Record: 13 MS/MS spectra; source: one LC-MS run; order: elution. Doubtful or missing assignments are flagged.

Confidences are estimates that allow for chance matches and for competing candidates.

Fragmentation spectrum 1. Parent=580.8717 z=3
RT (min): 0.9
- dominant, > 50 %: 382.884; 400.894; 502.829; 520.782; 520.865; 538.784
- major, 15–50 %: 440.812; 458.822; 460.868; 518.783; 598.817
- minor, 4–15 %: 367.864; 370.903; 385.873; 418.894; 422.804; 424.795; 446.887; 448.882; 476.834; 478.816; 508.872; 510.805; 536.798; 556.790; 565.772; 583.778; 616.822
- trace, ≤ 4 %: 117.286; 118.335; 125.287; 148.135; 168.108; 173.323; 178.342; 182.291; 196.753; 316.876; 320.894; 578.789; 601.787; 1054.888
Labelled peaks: none
Candidate sequences: none found

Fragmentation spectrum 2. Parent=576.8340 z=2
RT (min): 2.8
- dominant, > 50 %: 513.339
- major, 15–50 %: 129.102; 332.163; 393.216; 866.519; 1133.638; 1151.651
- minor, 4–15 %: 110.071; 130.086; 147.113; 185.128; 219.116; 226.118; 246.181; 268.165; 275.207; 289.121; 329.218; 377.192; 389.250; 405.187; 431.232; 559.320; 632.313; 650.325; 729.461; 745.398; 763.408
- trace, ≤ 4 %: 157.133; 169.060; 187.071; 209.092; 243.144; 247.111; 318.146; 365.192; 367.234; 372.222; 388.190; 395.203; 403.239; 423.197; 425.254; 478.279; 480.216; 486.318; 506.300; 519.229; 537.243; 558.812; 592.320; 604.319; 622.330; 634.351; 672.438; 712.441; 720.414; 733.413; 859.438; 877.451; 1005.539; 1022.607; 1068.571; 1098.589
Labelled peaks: none
Candidate sequences: no reliable match

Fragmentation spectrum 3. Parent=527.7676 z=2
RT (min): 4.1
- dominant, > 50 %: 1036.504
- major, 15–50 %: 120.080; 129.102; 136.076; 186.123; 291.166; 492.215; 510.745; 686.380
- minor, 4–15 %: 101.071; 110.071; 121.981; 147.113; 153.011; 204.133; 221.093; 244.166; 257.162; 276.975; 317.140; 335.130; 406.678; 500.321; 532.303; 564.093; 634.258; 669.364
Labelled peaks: none
Candidate sequences: not identified

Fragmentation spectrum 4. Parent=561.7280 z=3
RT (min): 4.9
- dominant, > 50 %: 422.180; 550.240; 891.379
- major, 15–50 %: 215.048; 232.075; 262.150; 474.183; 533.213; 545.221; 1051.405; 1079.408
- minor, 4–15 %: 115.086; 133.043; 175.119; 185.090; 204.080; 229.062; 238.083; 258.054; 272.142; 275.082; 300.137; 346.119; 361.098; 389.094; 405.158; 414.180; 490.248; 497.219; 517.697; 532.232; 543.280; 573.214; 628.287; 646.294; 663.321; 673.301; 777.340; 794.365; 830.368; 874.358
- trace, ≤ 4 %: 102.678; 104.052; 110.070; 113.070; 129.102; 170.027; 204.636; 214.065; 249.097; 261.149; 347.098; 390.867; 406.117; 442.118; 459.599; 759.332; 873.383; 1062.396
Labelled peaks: none
Candidate sequences: no reliable match

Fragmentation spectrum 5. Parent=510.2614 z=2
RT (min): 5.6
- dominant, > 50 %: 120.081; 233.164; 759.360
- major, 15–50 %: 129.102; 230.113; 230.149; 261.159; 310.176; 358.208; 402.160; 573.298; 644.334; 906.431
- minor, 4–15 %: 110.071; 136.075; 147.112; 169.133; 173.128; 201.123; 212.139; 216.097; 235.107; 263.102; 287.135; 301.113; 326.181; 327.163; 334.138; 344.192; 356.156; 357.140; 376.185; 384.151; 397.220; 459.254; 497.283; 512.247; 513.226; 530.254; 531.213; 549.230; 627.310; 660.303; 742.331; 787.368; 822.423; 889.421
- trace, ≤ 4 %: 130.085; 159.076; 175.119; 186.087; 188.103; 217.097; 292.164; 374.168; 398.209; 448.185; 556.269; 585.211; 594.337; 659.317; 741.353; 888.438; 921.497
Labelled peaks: none
Candidate sequences: no confident match

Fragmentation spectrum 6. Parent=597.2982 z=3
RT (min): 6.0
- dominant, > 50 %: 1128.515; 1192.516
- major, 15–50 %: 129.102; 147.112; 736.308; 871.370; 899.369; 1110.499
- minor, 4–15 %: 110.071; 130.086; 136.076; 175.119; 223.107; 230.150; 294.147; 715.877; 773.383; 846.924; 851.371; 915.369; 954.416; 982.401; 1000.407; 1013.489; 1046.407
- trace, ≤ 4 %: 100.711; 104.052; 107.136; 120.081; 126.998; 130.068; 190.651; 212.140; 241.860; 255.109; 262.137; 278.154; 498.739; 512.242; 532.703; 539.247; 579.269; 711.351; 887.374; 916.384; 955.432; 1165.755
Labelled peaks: none
Candidate sequences: unassigned

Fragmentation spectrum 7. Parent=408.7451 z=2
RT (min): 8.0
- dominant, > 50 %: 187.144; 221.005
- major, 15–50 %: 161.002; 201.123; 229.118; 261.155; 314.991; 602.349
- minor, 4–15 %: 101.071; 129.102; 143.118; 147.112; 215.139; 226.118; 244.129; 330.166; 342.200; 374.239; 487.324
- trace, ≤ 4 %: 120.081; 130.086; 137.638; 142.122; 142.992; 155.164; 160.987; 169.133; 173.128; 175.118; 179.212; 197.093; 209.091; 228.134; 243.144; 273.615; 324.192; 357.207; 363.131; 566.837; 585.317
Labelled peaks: 147.112 is y1, 261.155 is y2, 374.239 is y3, 487.324 is y4, 602.349 is y5, 215.139 is b2, 330.166 is b3, 129.102 is y1-H2O, 130.086 is y1-NH3, 243.144 is y2-H2O, 244.129 is y2-NH3, 585.317 is y5-NH3, 187.144 is a2, 201.123 is LD-CO internal, 228.134 is IN internal, 229.118 is LD internal, 342.200 is LDL internal
Candidate sequences: {"TLDLINK": "70%", "TLDIINK": "15%", "other": "15%"}
I/L variants: identical fragment masses.

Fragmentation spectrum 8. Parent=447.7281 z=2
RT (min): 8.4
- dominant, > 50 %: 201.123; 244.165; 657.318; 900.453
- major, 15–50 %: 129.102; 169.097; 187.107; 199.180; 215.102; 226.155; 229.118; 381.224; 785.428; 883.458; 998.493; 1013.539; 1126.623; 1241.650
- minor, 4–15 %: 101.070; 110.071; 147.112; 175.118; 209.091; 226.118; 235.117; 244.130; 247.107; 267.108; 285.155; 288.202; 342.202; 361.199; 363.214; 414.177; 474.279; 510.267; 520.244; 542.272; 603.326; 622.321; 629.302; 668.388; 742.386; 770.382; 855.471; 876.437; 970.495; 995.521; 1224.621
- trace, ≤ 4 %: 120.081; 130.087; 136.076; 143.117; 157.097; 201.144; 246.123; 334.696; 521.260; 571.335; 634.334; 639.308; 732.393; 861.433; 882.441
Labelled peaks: none
Candidate sequences: not identified
A peptide near this m/z would explain some peaks: VDLIDKFEHPK (3+), giving 147.112 is y1, 215.102 is b2, 244.165 is y2, 381.224 is y3, 510.267 is y4, 785.428 is y6, 900.453 is y7, 1013.539 is y8, 1126.623 is y9, 1241.650 is y10

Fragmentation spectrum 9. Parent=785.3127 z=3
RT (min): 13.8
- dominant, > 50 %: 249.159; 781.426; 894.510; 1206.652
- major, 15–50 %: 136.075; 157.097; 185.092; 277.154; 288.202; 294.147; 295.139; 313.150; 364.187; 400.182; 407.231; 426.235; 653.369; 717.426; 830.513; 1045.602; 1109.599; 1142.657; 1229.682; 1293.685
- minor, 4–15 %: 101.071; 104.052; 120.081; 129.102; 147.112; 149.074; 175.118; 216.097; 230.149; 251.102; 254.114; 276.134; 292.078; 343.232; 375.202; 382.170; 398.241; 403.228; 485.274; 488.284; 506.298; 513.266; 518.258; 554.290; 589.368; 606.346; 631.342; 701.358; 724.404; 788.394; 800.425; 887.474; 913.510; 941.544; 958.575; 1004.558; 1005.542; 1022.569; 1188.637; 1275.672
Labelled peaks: none
Candidate sequences: not identified

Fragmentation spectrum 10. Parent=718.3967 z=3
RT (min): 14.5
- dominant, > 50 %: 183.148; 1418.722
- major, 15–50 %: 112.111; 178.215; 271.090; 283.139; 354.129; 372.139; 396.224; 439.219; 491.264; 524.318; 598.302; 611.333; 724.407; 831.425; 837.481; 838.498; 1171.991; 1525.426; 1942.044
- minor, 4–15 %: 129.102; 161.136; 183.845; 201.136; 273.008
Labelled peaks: none
Candidate sequences: no reliable match

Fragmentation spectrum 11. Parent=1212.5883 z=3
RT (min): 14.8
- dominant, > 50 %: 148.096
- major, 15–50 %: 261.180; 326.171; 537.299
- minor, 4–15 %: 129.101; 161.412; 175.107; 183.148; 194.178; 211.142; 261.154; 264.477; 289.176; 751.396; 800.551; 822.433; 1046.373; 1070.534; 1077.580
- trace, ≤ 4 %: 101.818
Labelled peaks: none
Candidate sequences: not identified

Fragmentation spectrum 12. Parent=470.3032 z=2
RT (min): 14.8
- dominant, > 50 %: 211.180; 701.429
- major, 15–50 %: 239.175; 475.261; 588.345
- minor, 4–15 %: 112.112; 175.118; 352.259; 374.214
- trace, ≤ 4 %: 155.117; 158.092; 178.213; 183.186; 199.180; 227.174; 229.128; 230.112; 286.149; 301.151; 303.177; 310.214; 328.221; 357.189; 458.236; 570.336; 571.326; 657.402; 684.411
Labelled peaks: none
Candidate sequences: none found

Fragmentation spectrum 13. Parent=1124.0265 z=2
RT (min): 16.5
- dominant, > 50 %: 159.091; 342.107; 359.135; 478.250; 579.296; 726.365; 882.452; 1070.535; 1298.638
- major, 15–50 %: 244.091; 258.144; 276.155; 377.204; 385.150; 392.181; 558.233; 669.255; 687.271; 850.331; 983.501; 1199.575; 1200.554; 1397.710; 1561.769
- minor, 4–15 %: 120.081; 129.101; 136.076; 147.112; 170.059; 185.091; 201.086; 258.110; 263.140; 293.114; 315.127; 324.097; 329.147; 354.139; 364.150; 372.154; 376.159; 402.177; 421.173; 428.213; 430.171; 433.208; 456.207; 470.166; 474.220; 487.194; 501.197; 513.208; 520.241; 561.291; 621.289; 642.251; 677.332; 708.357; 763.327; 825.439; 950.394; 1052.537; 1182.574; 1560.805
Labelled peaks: none
Candidate sequences: not identified

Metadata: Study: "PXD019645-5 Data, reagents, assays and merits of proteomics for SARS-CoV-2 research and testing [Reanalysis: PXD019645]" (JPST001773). enzyme=trypsin. Which instrument? Orbitrap Fusion Lumos.